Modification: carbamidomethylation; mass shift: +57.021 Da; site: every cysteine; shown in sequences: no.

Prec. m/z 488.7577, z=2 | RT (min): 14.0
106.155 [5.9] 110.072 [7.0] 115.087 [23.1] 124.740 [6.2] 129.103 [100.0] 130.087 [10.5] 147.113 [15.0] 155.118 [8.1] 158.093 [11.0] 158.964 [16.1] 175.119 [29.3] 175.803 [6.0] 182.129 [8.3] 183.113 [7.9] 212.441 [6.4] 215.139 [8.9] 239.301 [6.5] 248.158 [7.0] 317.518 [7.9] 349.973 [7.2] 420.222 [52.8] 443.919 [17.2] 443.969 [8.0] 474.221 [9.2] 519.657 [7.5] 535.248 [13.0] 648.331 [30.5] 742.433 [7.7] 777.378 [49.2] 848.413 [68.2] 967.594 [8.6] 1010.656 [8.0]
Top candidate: KAEIDSSAR
Estimated probability: 99%
Theoretical neutral mass: 975.4985 Da | Precursor mass error: +2.4 ppm | Matched intensity: 47% | Bond coverage: 6 of 8 | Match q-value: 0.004 | Protein match: Ribosomal RNA small subunit methyltransferase A (rsmA, A0A0B7GT92) | Location: 259-267 | Measured neutral mass: 975.501 Da
Annotated peaks:
| m/z | ion |
|---|---|
| 848.413 | y8 |
| 420.222 | y4 |
| 777.378 | y7 |
| 648.331 | y6 |
| 175.119 | y1 |
| 535.248 | y5 |
| 158.093 | y1-17 |
| 182.129 | b2-18 |
| 183.113 | b2-17 |

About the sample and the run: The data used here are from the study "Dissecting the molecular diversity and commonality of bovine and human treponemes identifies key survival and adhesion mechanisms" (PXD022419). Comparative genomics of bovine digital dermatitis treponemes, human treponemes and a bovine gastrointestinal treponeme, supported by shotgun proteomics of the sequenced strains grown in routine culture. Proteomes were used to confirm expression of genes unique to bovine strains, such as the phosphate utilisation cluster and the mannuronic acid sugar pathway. Sample details: material: cell pellet. For digestion, trypsin was used. Spectra were acquired on Q Exactive.